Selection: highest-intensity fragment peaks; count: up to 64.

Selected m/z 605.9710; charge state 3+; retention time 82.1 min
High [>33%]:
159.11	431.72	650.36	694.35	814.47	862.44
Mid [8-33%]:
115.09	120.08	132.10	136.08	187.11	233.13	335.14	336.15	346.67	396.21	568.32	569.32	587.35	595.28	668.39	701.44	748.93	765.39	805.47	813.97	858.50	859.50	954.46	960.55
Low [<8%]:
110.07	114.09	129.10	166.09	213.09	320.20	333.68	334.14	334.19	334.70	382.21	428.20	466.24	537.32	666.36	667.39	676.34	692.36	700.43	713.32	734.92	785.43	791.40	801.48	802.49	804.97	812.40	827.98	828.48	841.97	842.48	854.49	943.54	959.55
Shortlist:
- TNLHEVPYPDARIGSF (99%)
Modifications: none
Molecular formula: C82H122N22O25
Calculated monoisotopic mass: 1814.8951 Da
Share of listed intensity explained: 38%
Taxon: Homo sapiens
Measured neutral mass: 1814.891 Da
Explained peaks: 110.07: immonium H; 120.08: immonium F; 136.08: immonium Y; 166.09: y1; 396.21: b7(2+); 431.72: y8(2+); 466.24: b4; 595.28: b5; 650.36: y6; 666.36: a6; 676.34: b6-18; 694.35: b6; 765.39: y7; 791.40: b7; 862.44: y8; 954.46: b8
Another precursor seems to contribute: SVPGRGTVVTGTLERGIL [z=3] - 132.10: y1; 187.11: b2; 587.35: y5; 700.43: y6; 801.48: y7; 858.50: y8; 959.55: y9

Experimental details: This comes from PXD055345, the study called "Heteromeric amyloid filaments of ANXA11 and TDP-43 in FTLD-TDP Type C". This sample is of Homo sapiens origin. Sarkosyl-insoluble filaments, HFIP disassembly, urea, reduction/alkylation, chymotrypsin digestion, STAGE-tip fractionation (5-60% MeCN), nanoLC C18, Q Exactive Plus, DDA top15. Sample details: material: prefrontal cortex, sarkosyl-insoluble filament extract; clinical group: FTLD-TDP type C; extract: sarkosyl-insoluble, chymotrypsin digest; fraction: 4. Proteins were subjected to digestion with chymotrypsin. The instrument in this experiment was Q Exactive Plus; ions were fragmented by HCD.